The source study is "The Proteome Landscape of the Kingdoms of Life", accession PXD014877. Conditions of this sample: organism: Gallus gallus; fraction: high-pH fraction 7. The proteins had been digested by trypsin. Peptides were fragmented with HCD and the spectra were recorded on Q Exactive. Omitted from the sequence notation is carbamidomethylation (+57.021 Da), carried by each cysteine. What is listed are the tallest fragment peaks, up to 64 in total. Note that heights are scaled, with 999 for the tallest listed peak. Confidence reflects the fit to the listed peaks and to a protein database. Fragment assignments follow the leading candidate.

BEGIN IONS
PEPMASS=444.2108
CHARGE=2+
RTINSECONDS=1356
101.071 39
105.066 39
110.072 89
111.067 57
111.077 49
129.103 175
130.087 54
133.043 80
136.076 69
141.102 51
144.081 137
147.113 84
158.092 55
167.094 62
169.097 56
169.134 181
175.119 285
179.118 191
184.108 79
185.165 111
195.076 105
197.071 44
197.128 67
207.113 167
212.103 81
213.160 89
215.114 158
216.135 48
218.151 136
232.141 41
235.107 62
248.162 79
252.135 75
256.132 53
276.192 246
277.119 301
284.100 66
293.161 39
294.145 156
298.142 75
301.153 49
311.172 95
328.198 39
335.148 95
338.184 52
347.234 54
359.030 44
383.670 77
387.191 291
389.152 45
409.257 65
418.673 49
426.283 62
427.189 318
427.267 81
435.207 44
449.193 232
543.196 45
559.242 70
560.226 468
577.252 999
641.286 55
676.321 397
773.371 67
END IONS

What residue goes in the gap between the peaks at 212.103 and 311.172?
Measured gap 99.069 versus residue mass 99.068: a match to valine (V).

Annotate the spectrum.
175.119 = y1; 335.148 = y2; 449.193 = y3; 577.252 = y4; 676.321 = y5; 773.371 = y6; 387.191 = y6(2+); 212.103 = b2; 311.172 = b3; 158.092 = y1-NH3; 559.242 = y4-H2O; 560.226 = y4-NH3; 195.076 = b2-NH3; 293.161 = b3-H2O; 294.145 = b3-NH3; 184.108 = a2; 435.207 = precursor-H2O(2+); 169.134 = int PV-CO; 197.128 = int PV; 101.071 = immonium Q; 133.043 = immonium C(cam)

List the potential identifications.
NPVQNCR
Match confidence: very strong

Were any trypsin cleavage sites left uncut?
No missed cleavages.

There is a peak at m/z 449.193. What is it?
m/z 449.193 is assigned as y3, that is, the last 3 residues (NCR), charge 1+.

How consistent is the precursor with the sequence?
A theoretical m/z of 444.2112 puts the error at -1.0 ppm.

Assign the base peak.
At m/z 577.252 the ion is y4, which denotes the last 4 residues (QNCR), charge 1+.